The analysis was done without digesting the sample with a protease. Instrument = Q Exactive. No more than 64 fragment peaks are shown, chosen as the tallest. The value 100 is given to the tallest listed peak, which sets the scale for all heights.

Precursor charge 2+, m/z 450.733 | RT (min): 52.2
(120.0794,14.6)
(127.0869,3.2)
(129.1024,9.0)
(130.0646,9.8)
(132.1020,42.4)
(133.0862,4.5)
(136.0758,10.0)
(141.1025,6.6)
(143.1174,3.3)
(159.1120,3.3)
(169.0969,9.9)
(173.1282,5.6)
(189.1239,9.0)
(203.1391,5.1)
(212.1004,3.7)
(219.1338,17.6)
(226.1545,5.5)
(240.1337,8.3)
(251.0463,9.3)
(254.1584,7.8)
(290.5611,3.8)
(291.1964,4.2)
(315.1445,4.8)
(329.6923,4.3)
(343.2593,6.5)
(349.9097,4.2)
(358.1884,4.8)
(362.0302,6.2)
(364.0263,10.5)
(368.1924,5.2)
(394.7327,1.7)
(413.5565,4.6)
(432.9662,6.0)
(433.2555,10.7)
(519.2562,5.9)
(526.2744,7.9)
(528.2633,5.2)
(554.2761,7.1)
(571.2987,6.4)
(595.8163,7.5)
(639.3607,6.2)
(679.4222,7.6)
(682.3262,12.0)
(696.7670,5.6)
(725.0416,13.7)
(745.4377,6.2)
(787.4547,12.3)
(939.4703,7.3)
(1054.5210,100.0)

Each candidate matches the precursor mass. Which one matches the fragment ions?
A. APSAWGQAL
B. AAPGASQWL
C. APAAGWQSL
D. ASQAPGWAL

APAAGWQSL, candidate C. Series b and y, matched ions: 3 for A, 3 for B, 7 for C and 2 for D.

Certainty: 0.99
Explained peaks:
132.1020,y1
141.1025,a2
169.0969,b2
219.1338,y2
240.1337,b3
315.1445,internal AGW
368.1924,b5
526.2744,a6
554.2761,b6
682.3262,b7